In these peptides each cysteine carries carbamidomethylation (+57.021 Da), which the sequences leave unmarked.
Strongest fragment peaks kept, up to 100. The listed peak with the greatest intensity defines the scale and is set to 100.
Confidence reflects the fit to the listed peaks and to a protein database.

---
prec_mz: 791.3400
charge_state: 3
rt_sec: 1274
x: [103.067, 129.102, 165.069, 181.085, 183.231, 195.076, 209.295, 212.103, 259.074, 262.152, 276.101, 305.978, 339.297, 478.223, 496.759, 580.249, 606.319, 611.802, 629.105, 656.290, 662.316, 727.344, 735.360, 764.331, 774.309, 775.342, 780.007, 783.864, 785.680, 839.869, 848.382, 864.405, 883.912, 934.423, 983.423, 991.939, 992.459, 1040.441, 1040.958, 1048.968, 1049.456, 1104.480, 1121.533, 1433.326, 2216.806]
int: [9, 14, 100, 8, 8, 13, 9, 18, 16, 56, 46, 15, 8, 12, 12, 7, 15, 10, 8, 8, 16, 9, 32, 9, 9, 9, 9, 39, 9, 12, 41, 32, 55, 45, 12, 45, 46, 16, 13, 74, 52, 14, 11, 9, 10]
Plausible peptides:
#1 M[Oxidation]QNDTAENETTEKEEKSESR (prob. 99%)
Chemical formula: C91H150N28O44S; Theoretical neutral mass: 2371.0081 Da; Precursor mass error: -4.2 ppm; Share of listed intensity explained: 63%; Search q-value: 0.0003; Protein: Caldesmon (CALD1, Q05682); Protein's organism: Homo sapiens; Order taken from the database: M1-Q2, N8-E9, S17-E18, S19-R20
Peak identities:
| m/z | ion |
|---|---|
| 212.103 | b2-CH4SO |
| 259.074 | b2-NH3 |
| 262.152 | y2 |
| 276.101 | b2 |
| 478.223 | y4 |
| 496.759 | y8^2+ |
| 606.319 | y5 |
| 611.802 | y10^2+ |
| 662.316 | y11^2+ |
| 735.360 | y6 |
| 775.342 | y13-NH3^2+ |
| 783.864 | y13^2+ |
| 785.680 | prec-NH3^3+ |
| 839.869 | y14-NH3^2+ |
| 848.382 | y14^2+ |
| 864.405 | y7 |
| 883.912 | y15^2+ |
| 934.423 | y16^2+ |
| 983.423 | y17-NH3^2+ |
| 991.939 | y17^2+ |
| 1040.441 | y18-NH3^2+ |
| 1048.968 | y18^2+ |
| 1104.480 | y19-NH3^2+ |
| 1121.533 | y9 |

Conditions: Sample organism: Homo sapiens. enzyme=trypsin. These spectra were measured on Q Exactive HF.